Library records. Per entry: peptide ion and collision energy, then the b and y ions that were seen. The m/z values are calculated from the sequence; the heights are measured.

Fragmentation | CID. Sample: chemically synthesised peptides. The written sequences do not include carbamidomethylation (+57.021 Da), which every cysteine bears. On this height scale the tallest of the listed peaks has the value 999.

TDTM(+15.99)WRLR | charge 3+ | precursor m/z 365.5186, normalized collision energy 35
144.605 1 y2^2
175.119 3 y1
217.082 121 b2
222.656 4 y3^2
288.203 5 y2
315.695 27 y4^2
318.130 5 b3
389.213 28 y5^2
404.176 1 b6^2
439.737 999 y6^2
444.304 1 y3
465.165 20 b4
497.250 191 y7^2
630.383 1 y4
651.244 1 b5
807.345 1 b6

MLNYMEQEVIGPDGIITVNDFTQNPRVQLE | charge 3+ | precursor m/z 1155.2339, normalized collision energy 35
359.175 7 b3
371.216 8 y6^2
389.203 22 y3
428.238 5 y7^2
488.271 11 y4
492.267 15 y8^2
522.238 16 b4
616.325 14 y10^2
644.373 46 y5
653.279 29 b5
673.839 14 y11^2
730.860 33 y12^2
741.425 635 y6
780.394 42 y13^2
782.321 37 b6
830.918 107 y14^2
855.468 413 y7
887.460 104 y15^2
910.380 62 b7
944.002 20 y16^2
972.513 65 y17^2
983.527 151 y8
1030.026 34 y18^2
1039.422 104 b8
1084.575 141 y9
1138.491 401 b9
1231.643 84 y10
1251.575 999 b10
1308.596 185 b11
1341.690 51 y24^2
1346.670 79 y11
1406.212 24 y25^2
1460.713 220 y12
1471.732 29 y26^2
1520.676 31 b13
1553.264 18 y27^2
1559.781 36 y13
1577.697 17 b14
1660.829 89 y14
1666.827 9 y29^2
1690.781 56 b15
1773.913 29 y15
1803.866 108 b16
1886.997 3 y16
1904.913 10 b17
1944.019 12 y17

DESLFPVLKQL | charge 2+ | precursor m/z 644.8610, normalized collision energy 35
245.077 75 b2
260.160 85 y2
332.109 47 b3
349.234 7 y6^2
388.255 247 y3
422.768 8 y7^2
445.193 101 b4
479.310 18 y8^2
501.340 165 y4
515.284 39 b9^2
522.826 75 y9^2
579.314 461 b10^2
587.348 73 y10^2
592.261 525 b5
600.408 171 y5
689.314 15 b6
697.461 999 y6
788.383 175 b7
844.529 488 y7
901.467 432 b8
957.613 43 y8
1029.562 272 b9
1044.645 112 y9
1157.620 59 b10
1173.688 2 y10

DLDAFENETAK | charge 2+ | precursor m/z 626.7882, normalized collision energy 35
218.150 32 y2
229.118 205 b2
319.198 58 y3
344.145 358 b3
346.167 2 y6^2
415.182 334 b4
419.701 24 y7^2
448.240 78 y4
455.219 14 y8^2
512.733 142 y9^2
562.251 652 b5
562.283 652 y5
569.275 26 y10^2
691.293 883 b6
691.326 883 y6
805.336 43 b7
838.394 999 y7
909.431 410 y8
934.379 62 b8
1024.458 680 y9
1035.427 77 b9
1106.464 53 b10

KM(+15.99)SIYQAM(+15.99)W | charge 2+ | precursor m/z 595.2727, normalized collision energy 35
205.097 235 y1
276.138 36 b2
320.162 9 b5^2
352.133 398 y2
363.170 26 b3
384.191 13 b6^2
419.710 88 b7^2
423.170 302 y3
476.254 401 b4
493.228 422 b8^2
551.228 233 y4
639.317 349 b5
714.292 479 y5
767.376 547 b6
827.376 39 y6
838.413 598 b7
914.408 53 y7
985.448 999 b8
1061.443 12 y8

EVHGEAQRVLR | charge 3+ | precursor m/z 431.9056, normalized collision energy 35
144.605 1 y2^2
175.119 19 y1
183.592 19 b3^2
194.139 1 y3^2
212.103 1 b4^2
229.118 6 b2
276.624 1 b5^2
288.203 9 y2
336.219 8 y5^2
366.177 21 b3
371.738 205 y6^2
376.172 1 b7^2
387.271 21 y3
423.199 2 b4
454.223 1 b8^2
464.770 999 y8^2
503.757 3 b9^2
543.373 2 y4
552.241 7 b5
560.299 12 b10^2
582.833 3 y10^2
623.278 1 b6
671.431 1 y5
742.468 1 y6
751.337 1 b7
871.511 1 y7
928.532 1 y8
1006.506 1 b9
1119.591 1 b10

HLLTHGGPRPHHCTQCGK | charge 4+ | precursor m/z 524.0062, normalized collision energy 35
201.452 1 b5^3
204.134 13 y2
220.459 1 b6^3
233.145 3 b4^2
246.615 1 y4^2
251.150 246 b2
271.817 2 b8^3
297.139 3 y5^2
301.674 47 b5^2
323.851 12 b9^3
330.185 25 b6^2
343.145 5 y8^3
356.202 8 b10^3
364.165 55 y3
364.234 55 b3
375.496 4 y9^3
377.155 19 y6^2
401.888 37 b11^3
407.222 5 b8^2
427.529 9 y10^3
445.684 707 y7^2
447.574 150 b12^3
459.880 6 y11^3
465.282 57 b4
485.272 51 b9^2
492.223 125 y4
497.895 125 y13^3
500.918 206 b13^3
514.213 39 y8^2
533.799 33 b10^2
543.581 300 y14^3
577.263 227 y15^3
577.287 227 b15^3
593.271 140 y5
602.328 806 b11^2
602.341 806 b5
614.958 999 y16^3
630.630 64 b16^3
640.790 31 y10^2
649.637 170 b17^3
652.653 668 y17^3
659.362 5 b6
670.858 59 b12^2
689.317 23 y11^2
716.384 8 b7
717.828 43 y12^2
746.338 288 y13^2
750.873 4 b13^2
753.302 132 y6
813.437 4 b8
814.868 32 y14^2
865.392 29 y15^2
865.426 29 b15^2
890.361 14 y7
945.442 2 b16^2
969.538 3 b9
978.476 1 y17^2
1066.590 4 b10
1124.472 1 y9
1280.573 1 y10

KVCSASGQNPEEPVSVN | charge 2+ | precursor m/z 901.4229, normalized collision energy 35
319.161 28 y3
388.201 10 b3
418.230 4 y4
475.233 8 b4
515.243 450 b10^2
515.282 450 y5
546.270 61 b5
579.764 5 b11^2
633.302 54 b6
644.285 93 b12^2
644.325 93 y6
690.324 30 b7
692.812 20 b13^2
742.346 264 b14^2
773.368 11 y7
785.862 160 b15^2
818.383 221 b8
835.396 589 b16^2
870.420 370 y8
932.425 504 b9
984.463 100 y9
1029.478 14 b10
1112.522 12 y10
1158.521 172 b11
1169.543 41 y11
1256.575 53 y12
1287.563 999 b12
1327.612 15 y13
1384.616 4 b13
1414.645 13 y14
1483.685 144 b14
1570.717 16 b15
1574.675 19 y15
1669.785 1 b16
1673.744 1 y16

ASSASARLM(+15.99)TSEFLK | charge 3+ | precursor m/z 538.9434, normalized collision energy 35
159.076 29 b2
204.136 7 y3^2
246.108 17 b3
260.197 18 y2
312.174 7 y5^2
316.162 12 b7^2
317.146 28 b4
404.178 32 b5
407.265 29 y3
436.215 17 y7^2
446.221 37 b9^2
475.215 22 b6
492.757 17 y8^2
536.308 1 y4
570.808 51 y9^2
606.326 167 y10^2
631.316 17 b7
649.842 456 y11^2
678.317 33 b13^2
685.361 225 y12^2
724.388 44 y6
728.877 999 y13^2
744.400 5 b8
772.393 71 y14^2
871.423 7 y7
891.435 8 b9
984.507 4 y8
1079.515 1 b11

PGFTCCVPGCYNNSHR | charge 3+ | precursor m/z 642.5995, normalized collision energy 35
200.109 3 y3^2
257.130 7 y4^2
302.150 29 b3
312.178 24 y2
314.152 9 y5^2
395.683 38 y6^2
399.210 72 y3
403.198 35 b4
475.698 55 y7^2
504.209 24 y8^2
513.253 51 y4
552.736 999 y9^2
563.228 50 b5
602.270 88 y10^2
627.296 136 y5
682.285 38 y11^2
723.259 116 b6
762.300 88 y12^2
790.359 157 y6
812.824 160 y13^2
822.327 329 b7
876.340 41 b15^2
886.359 140 y14^2
914.869 138 y15^2
950.390 35 y7
976.402 19 b9
1007.411 53 y8
1104.464 283 y9
1136.432 31 b10
1203.532 5 y10
1299.495 4 b11
1413.538 2 b12
1527.581 1 b13
1614.613 1 b14

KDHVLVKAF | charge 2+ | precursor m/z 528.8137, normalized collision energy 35
166.086 89 y1
237.123 170 y2
244.129 90 b2
289.189 2 y5^2
297.174 5 b5^2
365.218 251 y3
381.188 84 b3
407.253 217 y7^2
410.756 268 b7^2
446.274 999 b8^2
464.287 87 y4
464.766 260 y8^2
480.257 142 b4
577.371 193 y5
593.341 103 b5
676.439 104 y6
692.409 430 b6
813.498 253 y7
820.504 197 b7
891.541 51 b8
928.525 122 y8